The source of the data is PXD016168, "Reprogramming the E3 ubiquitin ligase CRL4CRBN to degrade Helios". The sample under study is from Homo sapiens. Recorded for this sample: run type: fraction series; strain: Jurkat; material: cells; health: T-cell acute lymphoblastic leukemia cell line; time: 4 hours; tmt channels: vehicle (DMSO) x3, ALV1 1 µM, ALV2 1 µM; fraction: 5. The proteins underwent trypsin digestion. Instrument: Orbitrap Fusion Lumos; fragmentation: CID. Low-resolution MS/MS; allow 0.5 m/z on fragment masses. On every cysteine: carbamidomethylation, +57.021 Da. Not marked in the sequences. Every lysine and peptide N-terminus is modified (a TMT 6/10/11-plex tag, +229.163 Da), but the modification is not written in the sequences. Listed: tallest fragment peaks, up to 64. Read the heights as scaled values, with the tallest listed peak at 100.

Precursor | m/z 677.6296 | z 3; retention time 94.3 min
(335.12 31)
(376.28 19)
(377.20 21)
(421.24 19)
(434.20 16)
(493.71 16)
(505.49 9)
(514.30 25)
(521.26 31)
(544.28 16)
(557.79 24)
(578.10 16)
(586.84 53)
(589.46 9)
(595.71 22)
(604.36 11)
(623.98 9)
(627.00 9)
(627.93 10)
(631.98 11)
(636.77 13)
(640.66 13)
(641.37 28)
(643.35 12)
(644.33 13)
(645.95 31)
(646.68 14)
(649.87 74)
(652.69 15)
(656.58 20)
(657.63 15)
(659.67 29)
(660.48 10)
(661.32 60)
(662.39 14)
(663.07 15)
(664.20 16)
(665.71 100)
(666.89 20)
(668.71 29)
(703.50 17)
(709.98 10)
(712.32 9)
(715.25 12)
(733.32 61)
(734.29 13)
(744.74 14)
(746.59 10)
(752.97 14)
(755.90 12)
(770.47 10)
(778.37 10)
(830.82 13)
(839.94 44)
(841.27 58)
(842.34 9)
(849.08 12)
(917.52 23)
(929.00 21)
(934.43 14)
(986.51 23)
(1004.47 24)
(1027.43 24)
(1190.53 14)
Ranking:
1. FPN[Deamidated]GSPSSWCCSVCR (prob. 0.95)
Modified residues: deamidation on N3 | Monoisotopic mass: 2029.8647 Da | Intensity explained: 48% | Cleavages seen: 9 of 14
Peak assignments: {"335.12": "y2+", "377.20": "b1+", "421.24": "y6++", "434.20": "y3+", "493.71": "b8-H2O++", "514.30": "y7++", "521.26": "y4+", "557.79": "y8++", "586.84": "b9-H2O++", "595.71": "b9++", "649.87": "y10++", "664.20": "y5-NH3+", "733.32": "b5+", "734.29": "b5+ iso1", "755.90": "b11++", "839.94": "b13-H2O++", "841.27": "y6+", "842.34": "y6+ iso1", "849.08": "b13++", "917.52": "b7+", "929.00": "b14++", "1004.47": "b8+", "1027.43": "y7+", "1190.53": "b9+"}